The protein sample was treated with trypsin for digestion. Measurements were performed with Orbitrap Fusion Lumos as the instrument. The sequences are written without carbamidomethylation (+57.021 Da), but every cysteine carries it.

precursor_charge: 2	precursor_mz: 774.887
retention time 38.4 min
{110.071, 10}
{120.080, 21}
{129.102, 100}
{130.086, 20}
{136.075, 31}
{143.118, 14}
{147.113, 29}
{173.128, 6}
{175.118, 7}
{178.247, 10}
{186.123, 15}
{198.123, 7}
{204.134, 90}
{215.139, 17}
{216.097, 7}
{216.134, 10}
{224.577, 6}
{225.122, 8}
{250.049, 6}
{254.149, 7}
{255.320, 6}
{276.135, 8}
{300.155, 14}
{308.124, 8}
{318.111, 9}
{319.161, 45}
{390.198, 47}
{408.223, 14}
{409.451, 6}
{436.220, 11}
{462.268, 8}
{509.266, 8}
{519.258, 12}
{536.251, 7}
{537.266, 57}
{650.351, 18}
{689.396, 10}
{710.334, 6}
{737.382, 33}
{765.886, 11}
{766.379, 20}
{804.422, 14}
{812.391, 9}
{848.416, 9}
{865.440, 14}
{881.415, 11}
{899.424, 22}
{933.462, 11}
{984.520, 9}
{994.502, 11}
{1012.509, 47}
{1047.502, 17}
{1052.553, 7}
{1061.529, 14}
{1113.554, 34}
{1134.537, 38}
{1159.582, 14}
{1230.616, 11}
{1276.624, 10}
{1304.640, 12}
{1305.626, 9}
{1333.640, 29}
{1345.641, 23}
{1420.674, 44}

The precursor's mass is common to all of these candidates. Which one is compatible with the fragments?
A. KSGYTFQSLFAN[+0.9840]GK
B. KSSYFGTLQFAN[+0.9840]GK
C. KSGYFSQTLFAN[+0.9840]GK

Final answer: A, KSGYTFQSLFAN[+0.9840]GK.

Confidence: very strong, 99%
Labelled peaks: 129.102 y1-H2O, 204.134 y2, 537.266 b5, 390.198 y4, 1012.509 b9, 319.161 y3, 1420.674 y13, 1113.554 y10, 737.382 y7, 136.075 imm(Y), 147.113 y1, 1333.640 y12, 1345.641 b12, 899.424 b8, 120.080 imm(F), 766.379 p-NH3 2+, 130.086 y1-NH3, 650.351 y6, 186.123 y2-H2O, 1159.582 b10, 865.440 y8, 408.223 a4, 519.258 b5-H2O, 436.220 b4, 765.886 p-H2O 2+, 994.502 b9-H2O, 881.415 b8-H2O, 1230.616 b11, 1276.624 y11, 216.134 b2, 984.520 a9, 812.391 b7, 848.416 y8-NH3, 308.124 int SGY, 276.135 int FQ, 198.123 b2-H2O, 216.097 int QS